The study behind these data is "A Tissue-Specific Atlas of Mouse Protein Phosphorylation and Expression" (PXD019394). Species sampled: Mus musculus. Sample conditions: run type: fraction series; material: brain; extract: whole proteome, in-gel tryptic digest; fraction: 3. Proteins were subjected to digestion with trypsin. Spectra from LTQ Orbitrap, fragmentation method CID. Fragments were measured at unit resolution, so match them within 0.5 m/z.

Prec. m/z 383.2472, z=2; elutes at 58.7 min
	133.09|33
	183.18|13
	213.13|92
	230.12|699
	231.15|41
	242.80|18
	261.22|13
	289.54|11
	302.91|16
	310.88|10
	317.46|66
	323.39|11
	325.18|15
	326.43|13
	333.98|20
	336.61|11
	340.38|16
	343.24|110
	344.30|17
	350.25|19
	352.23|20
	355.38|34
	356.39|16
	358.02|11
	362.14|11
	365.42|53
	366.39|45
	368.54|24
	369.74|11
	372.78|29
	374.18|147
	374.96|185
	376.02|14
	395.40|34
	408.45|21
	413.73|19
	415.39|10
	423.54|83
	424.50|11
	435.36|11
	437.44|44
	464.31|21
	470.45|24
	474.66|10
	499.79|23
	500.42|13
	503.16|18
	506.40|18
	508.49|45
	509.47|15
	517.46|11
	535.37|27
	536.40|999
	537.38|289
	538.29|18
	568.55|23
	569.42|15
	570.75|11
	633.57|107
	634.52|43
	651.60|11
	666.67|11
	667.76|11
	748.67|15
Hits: {"VPLLLPN": 0.95}
Elemental formula: C37H64N8O9
Theoretical neutral mass: 764.4796 Da
Precursor error: +0.3 ppm
Cleavages seen: 3 of 6
Neutral mass: 764.480 Da
Specificity: one end was not made by the enzyme
Labelled peaks: {"y1": 133.09, "y2": 230.12, "y3": 343.24, "b5": 536.40, "b6": 633.57, "y2-NH3": 213.13, "a4": 395.40, "a5": 508.49, "parent-H2O++": 374.18, "b5 iso1": 537.38, "b6 iso1": 634.52}